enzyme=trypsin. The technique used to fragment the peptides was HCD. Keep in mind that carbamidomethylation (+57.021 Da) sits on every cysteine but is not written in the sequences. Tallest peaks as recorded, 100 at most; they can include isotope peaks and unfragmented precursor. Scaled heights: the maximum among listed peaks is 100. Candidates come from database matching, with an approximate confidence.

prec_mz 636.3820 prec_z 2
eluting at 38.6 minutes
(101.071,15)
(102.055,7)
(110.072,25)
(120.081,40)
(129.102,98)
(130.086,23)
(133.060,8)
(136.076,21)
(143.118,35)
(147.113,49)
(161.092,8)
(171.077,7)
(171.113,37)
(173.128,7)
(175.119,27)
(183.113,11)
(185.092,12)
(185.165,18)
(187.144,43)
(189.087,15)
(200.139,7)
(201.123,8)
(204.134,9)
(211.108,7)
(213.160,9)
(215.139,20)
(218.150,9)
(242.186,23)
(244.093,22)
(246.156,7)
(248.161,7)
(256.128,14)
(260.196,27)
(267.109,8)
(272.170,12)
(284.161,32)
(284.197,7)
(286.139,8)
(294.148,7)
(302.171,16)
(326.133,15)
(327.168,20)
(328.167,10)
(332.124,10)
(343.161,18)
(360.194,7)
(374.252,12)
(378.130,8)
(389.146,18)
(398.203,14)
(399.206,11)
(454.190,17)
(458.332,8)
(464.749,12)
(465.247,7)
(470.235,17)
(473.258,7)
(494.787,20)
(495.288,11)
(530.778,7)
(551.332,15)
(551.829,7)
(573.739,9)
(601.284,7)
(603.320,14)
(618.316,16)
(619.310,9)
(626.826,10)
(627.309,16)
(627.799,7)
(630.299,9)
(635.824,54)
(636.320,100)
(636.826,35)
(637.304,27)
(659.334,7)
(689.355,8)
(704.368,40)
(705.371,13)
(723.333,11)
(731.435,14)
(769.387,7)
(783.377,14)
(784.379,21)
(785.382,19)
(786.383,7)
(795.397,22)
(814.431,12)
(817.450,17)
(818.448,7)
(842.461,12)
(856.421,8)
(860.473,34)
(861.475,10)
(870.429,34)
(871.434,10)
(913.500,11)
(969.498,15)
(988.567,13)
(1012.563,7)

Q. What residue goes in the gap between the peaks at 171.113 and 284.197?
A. The peaks are 113.084 apart, matching leucine or isoleucine (L/I) with residue mass 113.084.

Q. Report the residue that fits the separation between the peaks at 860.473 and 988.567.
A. The separation is 128.094, consistent with lysine (K) at residue mass 128.095.

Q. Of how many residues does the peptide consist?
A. Peptide length = 12 residues.

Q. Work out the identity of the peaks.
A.
- y1-H2O, 129.10
- y1, 147.11
- b2, 171.11
- a2, 143.12
- y8, 860.47
- y2, 260.20
- y1-NH3, 130.09
- y2-H2O, 242.19
- y9^2, 494.79
- y10^2, 551.33
- y7, 731.44
- y9, 988.57
- y8-H2O, 842.46
- b8, 814.43
- b9, 913.50
- y9^2+i, 495.29
- y8+i, 861.48
- y4, 458.33
- b10, 1012.56
- b3, 284.20
- imm(E), 102.06
- y10^2+i, 551.83

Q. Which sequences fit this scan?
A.
1) AVLKEGTDVVIK - 99%

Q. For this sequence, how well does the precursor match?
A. The theoretical m/z is 636.3821, which gives an error of -0.2 ppm.

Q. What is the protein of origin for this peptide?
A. Isoleucine--tRNA ligase, mitochondrial (Iars2, Q8BIJ6), residues 434 to 445.